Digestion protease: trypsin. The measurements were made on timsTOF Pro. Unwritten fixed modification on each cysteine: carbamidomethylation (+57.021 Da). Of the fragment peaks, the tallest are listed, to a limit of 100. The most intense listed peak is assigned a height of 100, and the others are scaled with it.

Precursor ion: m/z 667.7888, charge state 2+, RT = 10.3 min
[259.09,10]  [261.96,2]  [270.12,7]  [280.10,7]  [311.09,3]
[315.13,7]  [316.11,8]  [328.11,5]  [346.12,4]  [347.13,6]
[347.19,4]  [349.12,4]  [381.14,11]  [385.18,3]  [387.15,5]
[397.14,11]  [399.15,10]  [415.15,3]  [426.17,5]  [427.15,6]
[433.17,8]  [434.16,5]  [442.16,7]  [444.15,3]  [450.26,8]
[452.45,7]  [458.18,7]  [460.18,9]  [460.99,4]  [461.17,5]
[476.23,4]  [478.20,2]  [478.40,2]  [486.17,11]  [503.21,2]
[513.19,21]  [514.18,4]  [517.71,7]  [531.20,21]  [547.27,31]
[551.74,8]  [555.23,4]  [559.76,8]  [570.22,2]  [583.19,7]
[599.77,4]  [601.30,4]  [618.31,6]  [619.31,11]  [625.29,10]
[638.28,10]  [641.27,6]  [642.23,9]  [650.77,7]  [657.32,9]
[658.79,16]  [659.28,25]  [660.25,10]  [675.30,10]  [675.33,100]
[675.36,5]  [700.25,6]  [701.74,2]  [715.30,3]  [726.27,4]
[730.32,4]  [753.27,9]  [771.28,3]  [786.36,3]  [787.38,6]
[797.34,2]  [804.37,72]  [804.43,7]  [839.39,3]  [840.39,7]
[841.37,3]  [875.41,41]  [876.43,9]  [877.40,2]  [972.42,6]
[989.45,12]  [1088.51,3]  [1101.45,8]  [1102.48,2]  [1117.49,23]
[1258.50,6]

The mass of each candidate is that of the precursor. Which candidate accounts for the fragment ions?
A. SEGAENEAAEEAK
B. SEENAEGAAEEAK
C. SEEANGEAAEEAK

Answer: B

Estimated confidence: 0.99
Peak assignments:
675.33: y7
804.37: y8
875.41: y9
547.27: y5
659.28: p-NH3(2+)
531.20: b5
513.19: b5-H2O
658.79: p-H2O(2+)
989.45: y10
660.25: b6
259.09: EE internal
460.18: b4
642.23: b6-H2O
657.32: y7-H2O
559.76: y11(2+)
1101.45: y11-NH3
315.13: ENA internal
442.16: b4-H2O
618.31: y6
972.42: y10-NH3
700.25: b7-NH3
328.11: b3-H2O
476.23: y4
514.18: b5-NH3
347.19: y3
346.12: b3
786.36: y8-H2O
771.28: b8-NH3
503.21: a5